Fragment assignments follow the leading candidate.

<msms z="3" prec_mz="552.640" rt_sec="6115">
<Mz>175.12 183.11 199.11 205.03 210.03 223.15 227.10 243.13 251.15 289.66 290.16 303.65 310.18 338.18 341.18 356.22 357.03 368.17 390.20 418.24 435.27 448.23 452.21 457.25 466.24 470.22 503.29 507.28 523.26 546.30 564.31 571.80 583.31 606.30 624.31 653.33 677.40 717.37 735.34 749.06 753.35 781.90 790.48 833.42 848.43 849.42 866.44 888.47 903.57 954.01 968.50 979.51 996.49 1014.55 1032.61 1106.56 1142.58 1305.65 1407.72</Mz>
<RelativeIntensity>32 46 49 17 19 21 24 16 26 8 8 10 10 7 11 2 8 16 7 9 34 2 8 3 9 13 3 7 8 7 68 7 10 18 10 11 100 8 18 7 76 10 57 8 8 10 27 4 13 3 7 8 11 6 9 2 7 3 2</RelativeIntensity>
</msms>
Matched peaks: y1 = 175.12, y3 = 435.27, y4 = 564.31, y5 = 677.40, y6 = 790.48, y7 = 903.57, y8 = 1032.61, b2 = 251.15, b3 = 338.18, b4 = 466.24, b5 = 523.26, b6 = 624.31, b7 = 753.35, b8 = 866.44, b9 = 979.51, y3-NH3 = 418.24, y4-H2O = 546.30, b4-H2O = 448.23, b6-H2O = 606.30, b6-H2O²⁺ = 303.65, b7-H2O = 735.34, b7-H2O²⁺ = 368.17, b8-H2O = 848.43, b8-NH3 = 849.42, a2 = 223.15, EI internal = 243.13, EIL internal = 356.22, IEF internal = 390.20, LIEF internal = 503.29
Putative peptide: HISQGTEILIEFIR
Match confidence: 99%
Modified residues: none; Bonds covered: 11 of 13; Observed mass: 1654.898 Da; Order not shown by the fragments: H1-I2, F12-I13

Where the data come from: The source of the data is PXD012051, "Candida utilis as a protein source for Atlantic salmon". The sample analysed here came from Salmo salar. Sample conditions: material: blood plasma. Proteolytic enzyme: trypsin. Instrument: Q Exactive.